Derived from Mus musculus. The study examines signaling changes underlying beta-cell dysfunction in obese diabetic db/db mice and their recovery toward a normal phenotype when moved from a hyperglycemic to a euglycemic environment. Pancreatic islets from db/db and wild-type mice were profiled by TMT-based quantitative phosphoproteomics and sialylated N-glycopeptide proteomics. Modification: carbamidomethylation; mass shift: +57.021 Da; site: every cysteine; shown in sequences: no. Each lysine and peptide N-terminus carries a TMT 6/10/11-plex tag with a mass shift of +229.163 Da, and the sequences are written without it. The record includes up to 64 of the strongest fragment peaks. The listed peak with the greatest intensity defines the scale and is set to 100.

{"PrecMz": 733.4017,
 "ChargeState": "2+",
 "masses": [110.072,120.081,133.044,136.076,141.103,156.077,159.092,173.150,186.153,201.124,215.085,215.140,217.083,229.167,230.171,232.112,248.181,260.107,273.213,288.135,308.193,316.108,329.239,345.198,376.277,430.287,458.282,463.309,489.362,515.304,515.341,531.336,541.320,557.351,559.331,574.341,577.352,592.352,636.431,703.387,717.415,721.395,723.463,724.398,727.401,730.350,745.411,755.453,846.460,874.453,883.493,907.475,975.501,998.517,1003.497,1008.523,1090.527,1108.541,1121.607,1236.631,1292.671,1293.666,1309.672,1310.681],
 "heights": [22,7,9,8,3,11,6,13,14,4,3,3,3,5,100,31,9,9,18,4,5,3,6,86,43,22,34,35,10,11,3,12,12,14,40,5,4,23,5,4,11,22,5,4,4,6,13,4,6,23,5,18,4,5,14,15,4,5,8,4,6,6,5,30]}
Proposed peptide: N(+0.98)LTWEESK (99%)
Modifications: deamidation on N1
Elemental formula: C60[13C]8H106N12[15N]2O21
Explained intensity: 65%
Bonds covered: 7 of 7
Measured neutral mass: 1464.789 Da
Order not fixed by the main ion series: none
What each peak is:
mz,ion
230.17,intact tag
345.20,b1
376.28,y1
559.33,b3
463.31,y2
458.28,b2
592.35,y3
874.45,b5
430.29,a2
721.40,y4
907.48,y5
1008.52,y6
1003.50,b6
745.41,b4
541.32,b3-H2O
531.34,a3
717.42,a4
1121.61,y7
846.46,a5
159.09,imm(W)
574.34,y3-H2O
1090.53,b7
975.50,a6
727.40,b4-H2O
703.39,y4-H2O
288.14,int(TW)
724.40,precursor-H2O++
215.14,int(LT)
217.08,int(ES)